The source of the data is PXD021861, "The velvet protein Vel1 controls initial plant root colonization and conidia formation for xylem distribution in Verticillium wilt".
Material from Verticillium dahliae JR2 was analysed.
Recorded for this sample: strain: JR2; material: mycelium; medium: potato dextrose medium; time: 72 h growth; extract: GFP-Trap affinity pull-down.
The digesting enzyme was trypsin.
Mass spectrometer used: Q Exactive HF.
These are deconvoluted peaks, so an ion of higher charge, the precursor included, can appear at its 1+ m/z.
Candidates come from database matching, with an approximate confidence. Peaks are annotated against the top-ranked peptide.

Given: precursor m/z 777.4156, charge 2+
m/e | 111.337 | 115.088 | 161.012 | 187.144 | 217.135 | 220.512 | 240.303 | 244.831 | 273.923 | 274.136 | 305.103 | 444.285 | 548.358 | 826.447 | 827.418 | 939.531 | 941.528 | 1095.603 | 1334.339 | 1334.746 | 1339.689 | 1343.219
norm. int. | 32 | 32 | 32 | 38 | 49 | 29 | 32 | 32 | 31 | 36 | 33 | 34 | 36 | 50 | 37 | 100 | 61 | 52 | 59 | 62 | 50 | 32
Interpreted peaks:
m/z 548.36: y(4)
m/z 826.45: y(6)
m/z 939.53: y(7)
m/z 1339.69: y(11)
m/z 187.14: a(2)
Peptide call: LTDEGVLYDIIFR
Confidence in the match: 0.90
Formula: C72H112N16O22 | Theoretical neutral mass: 1552.8137 Da | Precursor error: +1.9 ppm | Explained intensity: 29% | Bonds covered: 4 of 12 | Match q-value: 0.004 | Precursor neutral mass: 1552.817 Da